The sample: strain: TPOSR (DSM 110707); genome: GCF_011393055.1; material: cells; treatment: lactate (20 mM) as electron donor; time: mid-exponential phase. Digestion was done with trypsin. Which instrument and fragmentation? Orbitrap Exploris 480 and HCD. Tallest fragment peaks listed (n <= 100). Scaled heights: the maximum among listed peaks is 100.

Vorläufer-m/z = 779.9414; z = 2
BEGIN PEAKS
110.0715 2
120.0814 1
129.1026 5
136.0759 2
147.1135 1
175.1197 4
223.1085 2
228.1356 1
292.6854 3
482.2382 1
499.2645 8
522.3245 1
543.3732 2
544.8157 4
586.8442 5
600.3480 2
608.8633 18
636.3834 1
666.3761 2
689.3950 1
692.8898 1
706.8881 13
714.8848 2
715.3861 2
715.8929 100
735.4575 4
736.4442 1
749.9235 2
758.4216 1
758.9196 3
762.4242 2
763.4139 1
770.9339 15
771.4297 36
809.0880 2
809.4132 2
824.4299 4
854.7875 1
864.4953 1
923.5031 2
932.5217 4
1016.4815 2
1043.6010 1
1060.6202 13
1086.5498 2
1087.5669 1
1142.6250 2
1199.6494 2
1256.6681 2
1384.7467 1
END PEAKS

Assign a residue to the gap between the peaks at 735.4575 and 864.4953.
The difference is 129.0378, which corresponds to glutamate (E), residue mass 129.0426.

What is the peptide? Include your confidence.
1) INDRPVEVYLGRK (prob. 0.99)

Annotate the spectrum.
- 147.1135: y1
- 636.3834: y5
- 735.4575: y6
- 864.4953: y7
- 1060.6202: y9
- 608.8633: y10^2
- 666.3761: y11^2
- 228.1356: b2
- 499.2645: b4
- 824.4299: b7
- 923.5031: b8
- 1199.6494: b10
- 1256.6681: b11
- 706.8881: b12^2
- 129.1026: y1-H2O
- 1043.6010: y9-NH3
- 600.3480: y10-NH3^2
- 714.8848: y12-NH3^2
- 482.2382: b4-NH3
- 770.9339: parent-H2O^2
- 771.4297: parent-NH3^2
- 136.0759: imm. Y
- 715.3861: y12-NH3^2 isotope